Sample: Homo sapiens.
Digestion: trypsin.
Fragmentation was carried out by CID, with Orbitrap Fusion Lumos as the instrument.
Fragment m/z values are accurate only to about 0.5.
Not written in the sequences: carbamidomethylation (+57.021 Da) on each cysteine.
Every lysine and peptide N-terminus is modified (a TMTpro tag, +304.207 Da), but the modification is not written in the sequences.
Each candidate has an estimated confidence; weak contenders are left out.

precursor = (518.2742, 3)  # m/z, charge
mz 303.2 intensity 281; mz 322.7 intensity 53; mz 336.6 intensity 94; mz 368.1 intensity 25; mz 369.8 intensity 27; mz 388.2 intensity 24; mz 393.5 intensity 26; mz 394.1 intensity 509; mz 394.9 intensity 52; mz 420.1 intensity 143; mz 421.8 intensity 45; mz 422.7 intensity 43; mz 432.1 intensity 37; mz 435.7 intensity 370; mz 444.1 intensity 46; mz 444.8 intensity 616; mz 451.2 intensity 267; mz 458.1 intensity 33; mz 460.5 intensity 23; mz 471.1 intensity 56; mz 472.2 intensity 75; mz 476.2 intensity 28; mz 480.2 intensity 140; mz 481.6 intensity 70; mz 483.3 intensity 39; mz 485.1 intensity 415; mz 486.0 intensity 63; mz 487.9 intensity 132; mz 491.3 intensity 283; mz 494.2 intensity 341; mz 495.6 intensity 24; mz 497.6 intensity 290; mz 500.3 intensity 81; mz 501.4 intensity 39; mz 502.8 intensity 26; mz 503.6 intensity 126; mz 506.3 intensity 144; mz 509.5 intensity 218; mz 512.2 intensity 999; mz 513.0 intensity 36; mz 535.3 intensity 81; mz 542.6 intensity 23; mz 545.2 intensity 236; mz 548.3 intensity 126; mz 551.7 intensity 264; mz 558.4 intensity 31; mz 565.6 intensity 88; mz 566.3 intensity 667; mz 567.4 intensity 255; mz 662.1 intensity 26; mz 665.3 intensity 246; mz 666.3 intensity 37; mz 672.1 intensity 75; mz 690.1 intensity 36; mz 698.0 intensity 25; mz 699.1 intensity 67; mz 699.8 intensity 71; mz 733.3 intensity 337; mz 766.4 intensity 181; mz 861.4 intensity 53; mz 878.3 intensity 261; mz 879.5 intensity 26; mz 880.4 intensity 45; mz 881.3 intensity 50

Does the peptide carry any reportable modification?
None.

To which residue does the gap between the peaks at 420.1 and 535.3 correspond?
The spacing of 115.2 matches aspartate (D), whose residue mass is 115.0.

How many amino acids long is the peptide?
It contains 8 residues.

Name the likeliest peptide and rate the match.
- DDHDTVDK, probability 99%

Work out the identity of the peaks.
y1 +K 451.2; y2 +D 566.3; y3 +V 665.3; y4 +T 766.4; y5 +D 881.3; b1 +D 420.1; b2 +D 535.3; b3++ +H 336.6; b4++ +D 394.1; b5++ +T 444.8; b6++ +V 494.2; b7++ +D 551.7; b5-H2O++ 435.7; b6-H2O++ 485.1; precursor-H2O+++ 512.2; y3 isotope 666.3

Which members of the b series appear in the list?
b1, b2, b3, b4, b5, b6 and b7.